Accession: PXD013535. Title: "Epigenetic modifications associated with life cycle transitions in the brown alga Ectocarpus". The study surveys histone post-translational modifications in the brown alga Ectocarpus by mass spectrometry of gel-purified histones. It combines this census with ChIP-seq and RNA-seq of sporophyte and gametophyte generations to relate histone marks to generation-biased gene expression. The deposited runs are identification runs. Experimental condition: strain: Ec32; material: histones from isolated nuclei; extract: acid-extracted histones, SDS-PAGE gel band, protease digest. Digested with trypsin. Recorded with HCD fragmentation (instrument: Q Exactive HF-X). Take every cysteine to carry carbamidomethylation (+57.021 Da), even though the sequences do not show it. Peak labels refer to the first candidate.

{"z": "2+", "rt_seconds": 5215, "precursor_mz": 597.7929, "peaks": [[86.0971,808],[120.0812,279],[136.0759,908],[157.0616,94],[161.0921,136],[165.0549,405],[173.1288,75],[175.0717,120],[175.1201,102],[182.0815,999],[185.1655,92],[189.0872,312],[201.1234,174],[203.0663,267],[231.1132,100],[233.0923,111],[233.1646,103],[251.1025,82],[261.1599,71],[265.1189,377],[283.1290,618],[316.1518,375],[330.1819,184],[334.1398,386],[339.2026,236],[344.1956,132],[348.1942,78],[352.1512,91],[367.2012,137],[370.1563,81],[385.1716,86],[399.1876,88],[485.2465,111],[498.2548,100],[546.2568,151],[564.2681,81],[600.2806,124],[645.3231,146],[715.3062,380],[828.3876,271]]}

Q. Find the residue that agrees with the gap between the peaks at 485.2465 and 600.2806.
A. Spacing 115.0341 -> aspartate (D), residue mass 115.0269.

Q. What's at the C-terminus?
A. The residue is arginine (R).

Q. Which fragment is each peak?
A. [(175.12, "y1"), (485.25, "y3"), (600.28, "y4"), (715.31, "y5"), (828.39, "y6"), (367.20, "b4"), (251.10, "b3-NH3"), (339.20, "a4"), (86.10, "immonium L/I"), (120.08, "immonium F"), (136.08, "immonium Y")]

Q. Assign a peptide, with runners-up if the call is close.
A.
  [-17.0265]-QGVVIDDYFR (99%)